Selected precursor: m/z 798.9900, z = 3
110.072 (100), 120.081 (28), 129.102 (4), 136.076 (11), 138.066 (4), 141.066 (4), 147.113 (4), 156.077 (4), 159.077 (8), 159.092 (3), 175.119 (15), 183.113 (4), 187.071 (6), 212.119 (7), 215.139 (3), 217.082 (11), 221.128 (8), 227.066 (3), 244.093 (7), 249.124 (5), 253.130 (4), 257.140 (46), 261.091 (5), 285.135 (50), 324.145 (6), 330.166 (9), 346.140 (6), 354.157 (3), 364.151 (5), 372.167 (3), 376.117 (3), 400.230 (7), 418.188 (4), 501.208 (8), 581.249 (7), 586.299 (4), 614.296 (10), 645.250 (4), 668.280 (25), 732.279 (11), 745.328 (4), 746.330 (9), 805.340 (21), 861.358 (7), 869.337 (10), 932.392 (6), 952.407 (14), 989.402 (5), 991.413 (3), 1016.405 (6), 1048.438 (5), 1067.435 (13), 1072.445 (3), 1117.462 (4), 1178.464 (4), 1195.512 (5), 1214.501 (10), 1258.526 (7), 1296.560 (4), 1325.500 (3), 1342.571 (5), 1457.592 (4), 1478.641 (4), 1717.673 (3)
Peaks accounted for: 110.072 = imm. H | 120.081 = imm. F | 136.076 = imm. Y | 175.119 = y1 | 217.082 = int(SE) | 244.093 = int(DQ) | 257.140 = a2 | 261.091 = int(ME) | 285.135 = b2 | 330.166 = int(SEI) | 346.140 = int(FSE-H2O) | 354.157 = b3-H2O | 364.151 = int(FSE) | 372.167 = b3 | 376.117 = int(MED) | 418.188 = y3-CH4SO | 501.208 = b4 | 581.249 = y4-CH4SO | 586.299 = a5 | 614.296 = b5 | 645.250 = y4 | 668.280 = y5-CH4SO | 732.279 = y5 | 745.328 = b6 | 805.340 = y6-CH4SO | 869.337 = y6 | 952.407 = y7-CH4SO | 989.402 = b8 | 1016.405 = y7 | 1067.435 = y8-CH4SO | 1117.462 = b9 | 1214.501 = y9-CH4SO | 1342.571 = y10-CH4SO | 1457.592 = y11-CH4SO | 1717.673 = y13-CH4SO
Proposed peptide: HFSEIMEDQFDFHSYC[Carbamidomethyl]M[Oxidation]R (prob. 99%)
Formula: C104H143N27O33S3
Monoisotopic mass: 2393.9504 Da
Mass error: -0.9 ppm
Intensity explained: 77%
Backbone bonds with an ion: 12 of 17
Precursor neutral mass: 2393.948 Da

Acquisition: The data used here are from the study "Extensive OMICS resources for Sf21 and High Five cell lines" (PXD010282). Species listed for the study: Spodoptera frugiperda and Trichoplusia ni. Sample conditions: strain: Sf21; material: cells; extract: tryptic peptides, high pH reversed-phase prefractionated; method: MaxQuant Andromeda peak list, HCD FTMS. Proteolysis: trypsin. Fragments with a clear isotope pattern were recalculated as singly charged ions.